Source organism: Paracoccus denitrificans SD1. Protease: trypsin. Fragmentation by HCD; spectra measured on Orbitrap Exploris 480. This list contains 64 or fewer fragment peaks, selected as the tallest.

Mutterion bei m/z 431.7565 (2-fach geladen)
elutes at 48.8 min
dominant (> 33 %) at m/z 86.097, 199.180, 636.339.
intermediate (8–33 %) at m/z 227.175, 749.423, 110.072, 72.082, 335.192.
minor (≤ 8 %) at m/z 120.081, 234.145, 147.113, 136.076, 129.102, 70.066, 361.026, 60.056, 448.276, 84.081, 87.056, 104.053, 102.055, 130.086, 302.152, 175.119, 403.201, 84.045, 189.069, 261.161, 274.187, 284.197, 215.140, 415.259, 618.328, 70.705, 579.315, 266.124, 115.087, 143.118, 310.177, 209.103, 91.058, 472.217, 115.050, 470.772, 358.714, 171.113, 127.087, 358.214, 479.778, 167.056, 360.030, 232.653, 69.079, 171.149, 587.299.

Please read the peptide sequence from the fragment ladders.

Precursor (2+) at m/z 431.7565: neutral mass 861.498 Da.

The y-ion series, read from the C-terminus, with a start of 19.018 (water plus a proton):
y1 147.113: +128.095 = K
y2 234.145: +87.032 = S
y3 335.192: +101.047 = T
y4 448.276: +113.084 = L/I
y5 579.315: +131.039 = M
y6 636.339: +57.024 = G
y7 749.423: +113.084 = L/I
Intact peptide (MH+) less the final y ion: 113.08 = L/I

Start at 1.007 (a proton) and follow the b series from the N-terminus:
b2 227.175: +226.168 = a mass that would fit L/I + L/I
b3 284.197: +57.022 = G

The peptide comes out as LLGMLTSK, calculated mass 861.499 Da. Telling L from I takes more than these masses.

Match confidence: 99%
Peak annotations:
- 84.08: imm K-NH3
- 86.10: imm L/I
- 104.05: imm M
- 129.10: y1-H2O
- 130.09: y1-NH3
- 143.12: internal LG-CO
- 147.11: y1
- 171.11: internal LG
- 189.07: internal GM
- 199.18: a2
- 215.14: internal LT
- 227.18: b2
- 234.15: y2
- 284.20: b3
- 302.15: internal LGM
- 335.19: y3
- 403.20: internal GMLT
- 448.28: y4
- 579.32: y5
- 618.33: y6-H2O
- 636.34: y6
- 749.42: y7